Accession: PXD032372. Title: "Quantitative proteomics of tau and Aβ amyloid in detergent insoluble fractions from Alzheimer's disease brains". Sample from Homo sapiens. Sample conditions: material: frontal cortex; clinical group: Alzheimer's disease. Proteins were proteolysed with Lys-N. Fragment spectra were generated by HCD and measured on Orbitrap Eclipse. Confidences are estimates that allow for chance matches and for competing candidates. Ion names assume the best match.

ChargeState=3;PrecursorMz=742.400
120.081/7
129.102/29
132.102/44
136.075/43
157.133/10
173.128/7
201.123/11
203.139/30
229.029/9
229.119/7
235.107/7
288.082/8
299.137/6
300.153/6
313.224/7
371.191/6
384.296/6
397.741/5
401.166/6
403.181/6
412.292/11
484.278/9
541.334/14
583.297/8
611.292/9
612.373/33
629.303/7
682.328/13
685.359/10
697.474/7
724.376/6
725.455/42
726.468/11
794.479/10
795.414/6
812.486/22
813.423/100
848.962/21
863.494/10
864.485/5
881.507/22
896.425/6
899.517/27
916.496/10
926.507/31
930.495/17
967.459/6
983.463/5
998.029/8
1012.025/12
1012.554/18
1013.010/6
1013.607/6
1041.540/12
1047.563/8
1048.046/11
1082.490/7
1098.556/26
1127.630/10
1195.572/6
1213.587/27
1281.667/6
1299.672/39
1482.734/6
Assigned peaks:
* 132.102 = y1
* 203.139 = y2
* 685.359 = y5
* 813.423 = y7
* 926.507 = y8
* 1041.540 = y9
* 1098.556 = y10
* 1213.587 = y11
* 313.224 = b3
* 412.292 = b4
* 541.334 = b5
* 612.373 = b6
* 725.455 = b7
* 812.486 = b8
* 899.517 = b9
* 1127.630 = b11
* 1299.672 = b13
* 848.962 = b17++
* 930.495 = b18++
* 1012.025 = b19++
* 1195.572 = y11-H2O
* 794.479 = b8-H2O
* 397.741 = b8-H2O++
* 881.507 = b9-H2O
* 1281.667 = b13-H2O
* 384.296 = a4
* 173.128 = int LS-CO
* 201.123 = int LS
* 229.119 = int VE
* 235.107 = int YA
* 288.082 = int DGD
* 300.153 = int AVE
* 371.191 = int AVEA
* 401.166 = int LDGD
* 403.181 = int SSLD
* 136.075 = imm(Y)
Peptide candidates:
1) KLAVEALSSLDGDLAGRYYAL | almost certain
Modified residues: none
Chemical formula: C100H161N25O32
Cleavages seen: 17 of 20
Protein match: Creatine kinase B-type (CKB, P12277)
Location: 156-176
Protein's organism: Homo sapiens
Residues whose order the peaks leave open: K1-A3, A15-G16